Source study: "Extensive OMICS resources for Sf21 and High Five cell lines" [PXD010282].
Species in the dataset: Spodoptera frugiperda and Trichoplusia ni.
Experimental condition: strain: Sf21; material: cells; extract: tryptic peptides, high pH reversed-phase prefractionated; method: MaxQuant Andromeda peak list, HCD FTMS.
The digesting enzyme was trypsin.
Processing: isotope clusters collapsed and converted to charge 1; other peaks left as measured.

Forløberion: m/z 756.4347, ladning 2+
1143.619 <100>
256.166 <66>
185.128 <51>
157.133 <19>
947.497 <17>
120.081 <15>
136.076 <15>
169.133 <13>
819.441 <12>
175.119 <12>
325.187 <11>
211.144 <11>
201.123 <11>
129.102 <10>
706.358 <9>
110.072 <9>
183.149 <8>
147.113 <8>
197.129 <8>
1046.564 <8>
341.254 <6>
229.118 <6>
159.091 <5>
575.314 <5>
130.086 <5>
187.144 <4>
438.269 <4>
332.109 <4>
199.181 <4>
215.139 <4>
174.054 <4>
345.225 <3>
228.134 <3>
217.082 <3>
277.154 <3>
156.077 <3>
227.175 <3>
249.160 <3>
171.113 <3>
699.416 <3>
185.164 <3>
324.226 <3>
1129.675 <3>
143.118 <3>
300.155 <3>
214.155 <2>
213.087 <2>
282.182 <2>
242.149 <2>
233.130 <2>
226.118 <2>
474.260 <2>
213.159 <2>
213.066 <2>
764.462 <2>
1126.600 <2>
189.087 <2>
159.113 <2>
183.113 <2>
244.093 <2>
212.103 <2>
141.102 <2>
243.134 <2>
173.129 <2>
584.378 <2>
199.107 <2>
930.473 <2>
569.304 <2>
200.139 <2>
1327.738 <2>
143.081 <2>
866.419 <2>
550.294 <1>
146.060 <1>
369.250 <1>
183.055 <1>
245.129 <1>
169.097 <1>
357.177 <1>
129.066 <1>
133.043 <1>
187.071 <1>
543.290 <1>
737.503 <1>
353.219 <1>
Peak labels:
m/z 175.119: y1
m/z 345.225: y3
m/z 575.314: y5
m/z 706.358: y6
m/z 819.441: y7
m/z 947.497: y8
m/z 1046.564: y9
m/z 1143.619: y10
m/z 1327.738: y12
m/z 185.128: b2
m/z 256.166: b3
m/z 369.250: b4
m/z 930.473: y8-NH3
m/z 1126.600: y10-NH3
m/z 157.133: a2
m/z 341.254: a4
m/z 143.081: int(AA)
m/z 143.118: int(AV-CO)
m/z 169.133: int(PV-CO)
m/z 171.113: int(AV)
m/z 183.149: int(LP-CO)
m/z 197.129: int(PV)
m/z 200.139: int(VQ-CO)
m/z 211.144: int(LP)
m/z 214.155: int(QL-CO)
m/z 228.134: int(VQ)
m/z 242.149: int(QL)
m/z 282.182: int(ALP)
m/z 300.155: int(EAV)
m/z 325.187: int(PVQ)
m/z 353.219: int(AALP)
m/z 438.269: int(LPVQ)
Plausible peptides:
* LAALPVQLMTEAVR (secure)
PTMs: none
Precursor mass error: +0.5 ppm
Protein's organism: Spodoptera frugiperda
Observed mass: 1510.855 Da
Residues whose order the peaks leave open: L1-A2, T10-E11, A12-V13